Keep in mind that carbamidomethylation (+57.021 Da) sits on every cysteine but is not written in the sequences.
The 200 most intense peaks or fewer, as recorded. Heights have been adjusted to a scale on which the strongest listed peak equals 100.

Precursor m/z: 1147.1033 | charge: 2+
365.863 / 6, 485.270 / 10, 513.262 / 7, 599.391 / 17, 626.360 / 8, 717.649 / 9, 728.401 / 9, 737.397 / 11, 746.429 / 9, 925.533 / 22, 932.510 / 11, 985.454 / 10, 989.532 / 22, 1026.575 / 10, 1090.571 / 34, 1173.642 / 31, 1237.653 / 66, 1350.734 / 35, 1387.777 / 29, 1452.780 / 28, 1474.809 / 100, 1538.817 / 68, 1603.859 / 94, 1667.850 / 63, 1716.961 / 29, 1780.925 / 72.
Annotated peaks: 599.391 y5, 746.429 y6, 932.510 y7, 989.532 y8, 1090.571 y9, 1237.653 y10, 1350.734 y11, 1538.817 y13, 1667.850 y14, 1780.925 y15, 513.262 b6, 626.360 b7, 925.533 y8-CH4SO, 1026.575 y9-CH4SO, 1387.777 y12-CH4SO, 1474.809 y13-CH4SO, 1603.859 y14-CH4SO, 737.397 b8-H2O
Leading candidate: GPSTGLLESTLFTGWM(+15.99)PTLLR
How sure: very strong, 99%
PTMs: oxidation on M16
Calculated monoisotopic mass: 2292.1824 Da
Intensity explained: 84%
Backbone bonds with an ion: 10 of 20
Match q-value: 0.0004
Precursor neutral mass: 2292.192 Da

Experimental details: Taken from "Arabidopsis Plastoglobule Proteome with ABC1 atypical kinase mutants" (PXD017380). Taxon: Arabidopsis thaliana. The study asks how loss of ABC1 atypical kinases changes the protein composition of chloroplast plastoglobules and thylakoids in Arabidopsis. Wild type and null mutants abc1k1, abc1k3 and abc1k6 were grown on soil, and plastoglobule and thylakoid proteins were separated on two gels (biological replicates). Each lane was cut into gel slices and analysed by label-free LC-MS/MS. The sample: strain: Col-0; time: 2.5 weeks growth; medium: soil, 16 hour photoperiod. The protease used was trypsin. Instrument used: Q Exactive.